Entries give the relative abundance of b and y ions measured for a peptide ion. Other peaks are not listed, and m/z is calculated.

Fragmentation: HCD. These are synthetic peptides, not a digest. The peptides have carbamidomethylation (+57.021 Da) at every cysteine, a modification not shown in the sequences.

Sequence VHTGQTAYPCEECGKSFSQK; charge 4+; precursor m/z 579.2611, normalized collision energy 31
* ion 147.113: 4 (y1)
* ion 237.135: 4 (b2)
* ion 312.659: 2 (b6^2)
* ion 338.182: 3 (b3)
* ion 348.177: 2 (b7^2)
* ion 362.203: 3 (y3)
* ion 486.211: 37 (y12^3)
* ion 509.272: 2 (y4)
* ion 523.262: 6 (b5)
* ion 540.566: 3 (y13^3)
* ion 596.304: 9 (y5)
* ion 600.272: 4 (y10^2)
* ion 624.310: 10 (b6)
* ion 680.287: 21 (y11^2)
* ion 695.347: 31 (b7)
* ion 728.813: 100 (y12^2)
* ion 781.420: 4 (y7)
* ion 810.345: 16 (y13^2)
* ion 858.410: 6 (b8)
* ion 941.451: 4 (y8)
* ion 1070.494: 4 (y9)
* ion 1199.536: 7 (y10)
* ion 1359.567: 2 (y11)

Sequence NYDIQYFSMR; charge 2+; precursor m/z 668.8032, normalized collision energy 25
* ion 175.119: 8 (y1)
* ion 278.114: 48 (b2)
* ion 306.159: 3 (y2)
* ion 393.140: 42 (b3)
* ion 393.191: 20 (y3)
* ion 506.225: 10 (b4)
* ion 540.260: 23 (y4)
* ion 611.782: 6 (y9^2)
* ion 634.283: 3 (b5)
* ion 703.323: 44 (y5)
* ion 797.346: 3 (b6)
* ion 831.382: 69 (y6)
* ion 944.466: 35 (y7)
* ion 1059.493: 100 (y8)

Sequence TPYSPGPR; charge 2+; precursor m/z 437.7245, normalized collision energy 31
* ion 175.119: 2 (y1)
* ion 199.108: 20 (b2)
* ion 213.627: 12 (y4^2)
* ion 257.143: 1 (y5^2)
* ion 272.172: 2 (y2)
* ion 329.193: 5 (y3)
* ion 338.674: 2 (y6^2)
* ion 362.171: 8 (b3)
* ion 387.201: 83 (y7^2)
* ion 426.246: 76 (y4)
* ion 449.203: 7 (b4)
* ion 513.278: 84 (y5)
* ion 676.341: 100 (y6)
* ion 773.394: 21 (y7)

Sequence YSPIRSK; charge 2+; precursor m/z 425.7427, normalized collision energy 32
* ion 147.113: 3 (y1)
* ion 234.145: 2 (y2)
* ion 251.103: 13 (b2)
* ion 300.695: 68 (y5^2)
* ion 344.211: 8 (y6^2)
* ion 390.246: 8 (y3)
* ion 503.330: 17 (y4)
* ion 600.383: 100 (y5)
* ion 687.415: 27 (y6)

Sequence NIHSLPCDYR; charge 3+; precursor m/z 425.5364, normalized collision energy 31
* ion 175.119: 16 (y1)
* ion 228.134: 2 (b2)
* ion 331.685: 2 (b6^2)
* ion 338.182: 100 (y2)
* ion 355.650: 37 (y5^2)
* ion 365.193: 15 (b3)
* ion 452.225: 21 (b4)
* ion 453.209: 34 (y3)
* ion 524.237: 2 (y8^2)
* ion 565.309: 11 (b5)
* ion 613.240: 49 (y4)
* ion 710.293: 33 (y5)
* ion 823.377: 2 (y6)
* ion 910.409: 4 (y7)

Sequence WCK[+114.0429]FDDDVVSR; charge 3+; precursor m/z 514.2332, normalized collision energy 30
* ion 175.119: 12 (y1)
* ion 181.113: 1 (y3^2)
* ion 230.648: 3 (y4^2)
* ion 262.151: 28 (y2)
* ion 347.117: 7 (b2)
* ion 361.219: 100 (y3)
* ion 460.288: 40 (y4)
* ion 541.206: 4 (b7^2)
* ion 575.315: 30 (y5)
* ion 589.255: 4 (b3)
* ion 597.791: 7 (y9^2)
* ion 677.806: 7 (y10^2)
* ion 690.342: 22 (y6)
* ion 736.324: 4 (b4)
* ion 805.369: 20 (y7)
* ion 851.350: 1 (b5)
* ion 952.437: 12 (y8)
* ion 966.377: 3 (b6)
* ion 1081.404: 7 (b7)

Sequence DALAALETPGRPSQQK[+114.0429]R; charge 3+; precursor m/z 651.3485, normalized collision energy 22
* ion 187.071: 10 (b2)
* ion 300.155: 26 (b3)
* ion 371.193: 21 (b4)
* ion 442.230: 20 (b5)
* ion 535.794: 1 (y8^2)
* ion 555.314: 11 (b6)
* ion 584.321: 32 (y9^2)
* ion 634.845: 39 (y10^2)
* ion 684.356: 5 (b7)
* ion 699.366: 74 (y11^2)
* ion 755.908: 80 (y12^2)
* ion 785.404: 3 (b8)
* ion 791.426: 100 (y13^2)
* ion 826.945: 79 (y14^2)
* ion 857.459: 2 (y6)
* ion 883.487: 10 (y15^2)

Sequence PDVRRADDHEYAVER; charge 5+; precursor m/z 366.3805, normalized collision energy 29
* ion 175.119: 100 (y1)
* ion 202.119: 6 (y3^2)
* ion 213.087: 20 (b2)
* ion 237.637: 2 (y4^2)
* ion 270.812: 3 (b7^3)
* ion 304.162: 90 (y2)
* ion 309.154: 14 (b8^3)
* ion 354.841: 28 (b9^3)
* ion 397.855: 30 (b10^3)
* ion 403.230: 39 (y3)
* ion 405.714: 7 (b7^2)
* ion 452.220: 6 (y7^2)
* ion 454.213: 1 (y11^3)
* ion 463.228: 57 (b8^2)
* ion 468.257: 6 (b4)
* ion 474.267: 27 (y4)
* ion 531.757: 27 (b9^2)
* ion 596.279: 17 (b10^2)
* ion 637.330: 5 (y5)
* ion 677.810: 3 (b11^2)

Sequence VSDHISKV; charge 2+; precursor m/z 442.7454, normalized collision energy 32
* ion 118.086: 30 (y1)
* ion 187.108: 17 (b2)
* ion 246.181: 20 (y2)
* ion 292.182: 22 (y5^2)
* ion 302.135: 3 (b3)
* ion 333.213: 27 (y3)
* ion 349.695: 18 (y6^2)
* ion 384.206: 20 (b7^2)
* ion 393.211: 78 (y7^2)
* ion 439.194: 53 (b4)
* ion 446.297: 25 (y4)
* ion 552.278: 40 (b5)
* ion 583.356: 29 (y5)
* ion 639.310: 26 (b6)
* ion 698.383: 22 (y6)
* ion 767.405: 23 (b7)
* ion 785.415: 100 (y7)

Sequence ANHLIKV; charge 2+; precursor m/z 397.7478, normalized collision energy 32
* ion 118.086: 31 (y1)
* ion 186.087: 8 (b2)
* ion 246.181: 40 (y2)
* ion 305.208: 19 (y5^2)
* ion 323.146: 100 (b3)
* ion 359.265: 8 (y3)
* ion 362.229: 7 (y6^2)
* ion 436.230: 79 (b4)
* ion 472.349: 8 (y4)
* ion 549.314: 24 (b5)
* ion 609.408: 8 (y5)

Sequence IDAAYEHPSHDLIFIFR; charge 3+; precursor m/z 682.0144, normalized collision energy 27
* ion 175.119: 3 (y1)
* ion 229.118: 33 (b2)
* ion 300.155: 16 (b3)
* ion 322.187: 3 (y2)
* ion 371.193: 3 (b4)
* ion 435.271: 3 (y3)
* ion 530.801: 4 (y8^2)
* ion 561.254: 4 (b10^2)
* ion 574.317: 2 (y9^2)
* ion 582.340: 16 (y4)
* ion 618.768: 10 (b11^2)
* ion 622.843: 16 (y10^2)
* ion 675.310: 11 (b12^2)
* ion 691.372: 20 (y11^2)
* ion 695.424: 10 (y5)
* ion 731.852: 3 (b13^2)
* ion 755.894: 10 (y12^2)
* ion 800.357: 3 (b7)
* ion 808.508: 8 (y6)
* ion 837.425: 49 (y13^2)
* ion 872.944: 39 (y14^2)
* ion 908.462: 95 (y15^2)
* ion 923.535: 8 (y7)
* ion 965.976: 100 (y16^2)
* ion 1060.594: 2 (y8)
* ion 1147.626: 4 (y9)
* ion 1244.679: 31 (y10)
* ion 1381.738: 2 (y11)

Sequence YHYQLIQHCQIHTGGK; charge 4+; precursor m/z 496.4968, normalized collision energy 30
* ion 147.113: 11 (y1)
* ion 204.134: 9 (y2)
* ion 250.135: 4 (y5^2)
* ion 261.156: 18 (y3)
* ion 301.130: 100 (b2)
* ion 346.503: 10 (y9^3)
* ion 362.203: 43 (y4)
* ion 450.721: 16 (y8^2)
* ion 464.193: 19 (b3)
* ion 464.579: 3 (y12^3)
* ion 499.262: 28 (y5)
* ion 519.251: 59 (y9^2)
* ion 542.272: 10 (b8^2)
* ion 561.619: 15 (y14^3)
* ion 583.280: 16 (y10^2)
* ion 592.251: 33 (b4)
* ion 607.306: 20 (y15^3)
* ion 612.346: 5 (y6)
* ion 612.958: 4 (b15^3)
* ion 622.287: 5 (b9^2)
* ion 639.822: 23 (y11^2)
* ion 686.317: 8 (b10^2)
* ion 696.364: 51 (y12^2)
* ion 705.336: 48 (b5)
* ion 742.859: 4 (b11^2)
* ion 760.394: 6 (y13^2)
* ion 818.420: 9 (b6)
* ion 900.436: 16 (y8)
* ion 1037.495: 5 (y9)

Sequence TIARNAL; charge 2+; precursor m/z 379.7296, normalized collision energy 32
* ion 132.102: 4 (y1)
* ion 215.139: 4 (b2)
* ion 317.182: 1 (y3)
* ion 442.277: 1 (b4)
* ion 473.283: 4 (y4)
* ion 544.320: 100 (y5)
* ion 556.320: 4 (b5)
* ion 627.357: 2 (b6)
* ion 657.404: 11 (y6)